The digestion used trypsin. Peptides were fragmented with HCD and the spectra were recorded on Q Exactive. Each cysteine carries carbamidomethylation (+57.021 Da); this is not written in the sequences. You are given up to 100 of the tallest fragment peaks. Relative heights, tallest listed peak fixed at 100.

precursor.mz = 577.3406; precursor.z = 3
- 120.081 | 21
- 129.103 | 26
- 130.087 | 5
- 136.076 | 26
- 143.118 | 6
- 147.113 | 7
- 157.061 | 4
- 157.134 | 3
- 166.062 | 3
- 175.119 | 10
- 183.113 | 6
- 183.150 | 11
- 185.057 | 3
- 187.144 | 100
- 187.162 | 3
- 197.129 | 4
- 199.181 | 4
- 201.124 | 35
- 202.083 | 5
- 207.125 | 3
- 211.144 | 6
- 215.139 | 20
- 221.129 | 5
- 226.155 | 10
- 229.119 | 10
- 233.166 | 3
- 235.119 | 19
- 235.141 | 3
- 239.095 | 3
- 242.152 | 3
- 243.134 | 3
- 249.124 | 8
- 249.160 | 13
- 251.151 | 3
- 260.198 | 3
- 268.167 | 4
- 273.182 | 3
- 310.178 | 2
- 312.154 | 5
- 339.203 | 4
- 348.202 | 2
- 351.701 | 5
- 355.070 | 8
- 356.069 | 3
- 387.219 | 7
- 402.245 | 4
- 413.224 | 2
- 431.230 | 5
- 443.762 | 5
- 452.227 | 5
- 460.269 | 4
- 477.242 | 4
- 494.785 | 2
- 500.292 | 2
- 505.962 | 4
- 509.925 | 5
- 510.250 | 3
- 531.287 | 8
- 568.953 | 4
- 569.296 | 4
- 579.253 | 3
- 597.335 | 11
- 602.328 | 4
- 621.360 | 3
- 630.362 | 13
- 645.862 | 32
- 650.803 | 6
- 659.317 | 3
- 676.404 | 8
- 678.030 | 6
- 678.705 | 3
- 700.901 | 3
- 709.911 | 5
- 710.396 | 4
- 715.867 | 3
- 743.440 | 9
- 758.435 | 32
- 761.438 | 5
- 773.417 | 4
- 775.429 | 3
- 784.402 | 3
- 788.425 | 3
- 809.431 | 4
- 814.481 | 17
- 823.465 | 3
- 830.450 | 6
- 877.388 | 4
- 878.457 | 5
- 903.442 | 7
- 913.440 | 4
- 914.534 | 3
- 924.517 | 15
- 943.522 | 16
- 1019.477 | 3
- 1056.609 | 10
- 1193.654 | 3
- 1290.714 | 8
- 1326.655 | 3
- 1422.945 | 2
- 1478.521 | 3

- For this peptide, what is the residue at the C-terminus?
  Arginine, i.e. R.

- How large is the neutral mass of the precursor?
  1729.000 Da; that is (m/z − 1.00728) times 3.

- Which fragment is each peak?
  y1 175.119, a2 187.144, b2-H2O 197.129, b2 215.139, internal PHL 348.202, y3 402.245, internal PKPH 460.269, y13+++ 505.962, y4 531.287, y10++ 597.335, y5 630.362, y11++ 645.862, y12-H2O++ 700.901, y12++ 709.911, y6 743.440, y13++ 758.435, y7 814.481, y8 943.522, y9 1056.609, y10 1193.654, y11 1290.714

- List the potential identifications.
  1. TLPKPHLEAIVENLR [99%]